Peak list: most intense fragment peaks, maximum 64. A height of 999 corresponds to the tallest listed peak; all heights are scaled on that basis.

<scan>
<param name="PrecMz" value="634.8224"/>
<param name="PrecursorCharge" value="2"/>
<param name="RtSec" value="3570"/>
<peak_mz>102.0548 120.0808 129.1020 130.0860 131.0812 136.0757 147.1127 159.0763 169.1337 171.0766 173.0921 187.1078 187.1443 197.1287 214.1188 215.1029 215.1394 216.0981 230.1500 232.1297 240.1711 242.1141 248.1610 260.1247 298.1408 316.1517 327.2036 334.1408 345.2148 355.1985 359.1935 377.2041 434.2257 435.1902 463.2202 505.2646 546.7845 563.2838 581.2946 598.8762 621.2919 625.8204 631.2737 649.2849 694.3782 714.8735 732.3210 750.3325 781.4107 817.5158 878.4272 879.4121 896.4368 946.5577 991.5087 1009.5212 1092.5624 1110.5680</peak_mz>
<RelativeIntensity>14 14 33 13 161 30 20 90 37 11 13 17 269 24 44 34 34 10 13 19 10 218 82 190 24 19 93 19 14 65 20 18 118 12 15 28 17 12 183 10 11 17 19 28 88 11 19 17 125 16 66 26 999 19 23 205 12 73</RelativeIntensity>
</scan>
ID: SATIN[Deamidated]SIFGETK
Confidence: near certain
Runners-up: none close
Mods: deamidation on N5; Chemical formula: C55H89N13O21; Intensity explained: 88%; Cleavages seen: 10 of 11; Measured neutral mass: 1267.630 Da
What each peak is: 102.0548 (immonium E), 120.0808 (immonium F), 129.1020 (y(1)-H2O+), 130.0860 (y(1)-NH3+), 131.0812 (a(2)+), 147.1127 (y(1)+), 159.0763 (b(2)+), 173.0921 (int(AT)), 187.1443 (int(TI-CO)), 197.1287 (int(TI-H2O)), 215.1394 (int(TI)), 230.1500 (y(2)-H2O+), 232.1297 (a(3)+), 242.1141 (b(3)-H2O+), 248.1610 (y(2)+), 260.1247 (b(3)+), 298.1408 (int(IN[Deamidated]S-H2O)), 316.1517 (int(IN[Deamidated]S)), 334.1408 (int(FGE)), 355.1985 (b(4)-H2O+), 359.1935 (y(3)-H2O+), 377.2041 (y(3)+), 434.2257 (y(4)+), 435.1902 (int(FGET)), 463.2202 (int(N[Deamidated]SIF)), 505.2646 (y(9)++), 546.7845 (y(10)-H2O++), 563.2838 (y(5)-H2O+), 581.2946 (y(5)+), 625.8204 (parent-H2O++), 694.3782 (y(6)+), 781.4107 (y(7)+), 878.4272 (y(8)-H2O+), 879.4121 (y(8)-NH3+), 896.4368 (y(8)+), 991.5087 (y(9)-H2O+), 1009.5212 (y(9)+), 1092.5624 (y(10)-H2O+), 1110.5680 (y(10)+)

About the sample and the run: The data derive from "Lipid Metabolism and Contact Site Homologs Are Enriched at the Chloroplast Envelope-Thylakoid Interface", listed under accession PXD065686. Derived from Lathyrus oleraceus. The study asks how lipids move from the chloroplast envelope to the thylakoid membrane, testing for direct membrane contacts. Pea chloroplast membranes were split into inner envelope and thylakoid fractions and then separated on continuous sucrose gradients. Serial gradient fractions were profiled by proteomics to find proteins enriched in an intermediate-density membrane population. Experimental condition: material: chloroplast membrane fraction; extract: sucrose gradient membrane fraction, in-gel tryptic digest. Proteolysis was carried out with trypsin. Measured on Orbitrap Eclipse.